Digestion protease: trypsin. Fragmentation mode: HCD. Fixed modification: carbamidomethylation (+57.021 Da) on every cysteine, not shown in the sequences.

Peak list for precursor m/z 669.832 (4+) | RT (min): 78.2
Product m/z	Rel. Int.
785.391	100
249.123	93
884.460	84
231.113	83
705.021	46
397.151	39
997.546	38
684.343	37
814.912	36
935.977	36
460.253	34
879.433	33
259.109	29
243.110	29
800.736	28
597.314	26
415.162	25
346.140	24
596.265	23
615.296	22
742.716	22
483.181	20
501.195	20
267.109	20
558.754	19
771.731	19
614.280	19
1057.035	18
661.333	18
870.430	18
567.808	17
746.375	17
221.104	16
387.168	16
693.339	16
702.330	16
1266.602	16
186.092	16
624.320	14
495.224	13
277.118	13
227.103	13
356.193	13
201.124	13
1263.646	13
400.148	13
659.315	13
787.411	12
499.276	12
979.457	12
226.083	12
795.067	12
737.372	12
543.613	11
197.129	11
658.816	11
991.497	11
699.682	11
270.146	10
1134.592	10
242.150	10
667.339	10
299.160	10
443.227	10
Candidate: EFSSINQIEHEVEHLVTSHGLDR
Confidence: 99%
Matched intensity: 63%
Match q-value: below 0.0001
Precursor neutral mass: 2675.299 Da
Ion assignments: 201.124 is int. SI | 242.150 is int. QI | 243.110 is int. NQ | 249.123 is a2 | 259.109 is b2-H2O | 267.109 is int. EH | 277.118 is b2 | 299.160 is y5++ | 346.140 is b3-H2O | 356.193 is int. INQ | 443.227 is y4-NH3 | 460.253 is y4 | 495.224 is int. EHEV | 499.276 is y9++ | 543.613 is y14+++ | 567.808 is y10++ | 597.314 is y5 | 624.320 is y16+++ | 684.343 is y6 | 705.021 is y18+++ | 737.372 is y13-H2O++ | 742.716 is y19+++ | 771.731 is y20+++ | 785.391 is y7 | 800.736 is y21+++ | 814.912 is y14++ | 870.430 is y15-H2O++ | 879.433 is y15++ | 884.460 is y8 | 935.977 is y16++ | 991.497 is y17-NH3++ | 997.546 is y9 | 1057.035 is y18++ | 1263.646 is y11